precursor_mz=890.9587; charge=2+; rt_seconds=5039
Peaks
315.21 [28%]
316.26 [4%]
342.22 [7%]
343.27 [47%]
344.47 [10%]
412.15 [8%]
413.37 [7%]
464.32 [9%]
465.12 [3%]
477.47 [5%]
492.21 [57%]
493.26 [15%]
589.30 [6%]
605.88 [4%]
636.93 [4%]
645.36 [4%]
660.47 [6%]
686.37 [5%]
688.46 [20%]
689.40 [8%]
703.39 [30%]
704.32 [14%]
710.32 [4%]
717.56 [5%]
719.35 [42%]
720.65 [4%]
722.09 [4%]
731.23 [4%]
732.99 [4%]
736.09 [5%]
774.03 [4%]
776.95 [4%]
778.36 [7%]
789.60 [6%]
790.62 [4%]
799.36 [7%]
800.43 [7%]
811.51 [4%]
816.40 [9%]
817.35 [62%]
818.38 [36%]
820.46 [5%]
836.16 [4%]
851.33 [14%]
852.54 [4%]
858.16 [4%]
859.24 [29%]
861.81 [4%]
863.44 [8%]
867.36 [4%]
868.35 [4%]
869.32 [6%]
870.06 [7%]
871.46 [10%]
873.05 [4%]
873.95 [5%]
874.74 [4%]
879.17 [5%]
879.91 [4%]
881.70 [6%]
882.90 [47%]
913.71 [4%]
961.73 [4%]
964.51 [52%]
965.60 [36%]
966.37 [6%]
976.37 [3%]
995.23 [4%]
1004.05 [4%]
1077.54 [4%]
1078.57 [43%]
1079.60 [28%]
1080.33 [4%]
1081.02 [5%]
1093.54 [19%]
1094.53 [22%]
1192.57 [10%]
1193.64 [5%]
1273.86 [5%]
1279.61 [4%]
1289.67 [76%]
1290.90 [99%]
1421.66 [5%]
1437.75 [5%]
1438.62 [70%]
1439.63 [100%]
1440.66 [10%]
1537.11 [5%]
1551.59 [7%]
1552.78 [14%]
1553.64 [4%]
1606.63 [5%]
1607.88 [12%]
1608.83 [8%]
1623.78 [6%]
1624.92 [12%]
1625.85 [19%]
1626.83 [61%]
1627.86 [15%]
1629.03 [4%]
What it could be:
1. [+229.1629]-IC[+45.9877]PVEFNPNFVAR: firm
Chemical formula: C78[13C]4H126N19[15N]O20S2
Calculated monoisotopic mass: 1779.9003 Da
Precursor error: +1.4 ppm
Bonds covered: 6 of 12
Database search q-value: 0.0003
From protein: Multifunctional methyltransferase subunit TRM112-like protein (TRMT112, Q9UI30)
Protein's organism: Homo sapiens
Measured neutral mass: 1779.903 Da
Residues the ladder does not order: F6-N7, P8-R13
Labelled peaks: {"a1+": 315.21, "b1+": 343.27, "a2+": 464.32, "b2+ or y4+": 492.21, "a4+": 660.47, "y6-NH3+": 686.37, "b4+": 688.46, "b4+ isotope": 689.40, "y6+": 703.39, "y6+ isotope": 704.32, "b5-H2O+": 799.36, "y7+ or b5+": 817.35, "precursor-NH3++": 882.90, "y8+": 964.51, "y8+ isotope": 965.60, "b7+": 1078.57, "b7+ isotope": 1079.60, "y9+": 1093.54, "y10+": 1192.57, "y10+ isotope": 1193.64, "y11+": 1289.67, "y12-NH3+": 1421.66, "y12+": 1438.62}

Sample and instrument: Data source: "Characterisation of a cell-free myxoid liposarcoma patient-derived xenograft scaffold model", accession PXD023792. The sample was taken from Homo sapiens. Sample details: material: decellularised tumour scaffold; clinical group: myxoid liposarcoma. The digestion used trypsin. Precursors were fragmented using CID; instrument: Orbitrap Fusion. The fragment scans are low resolution (about ±0.5 m/z).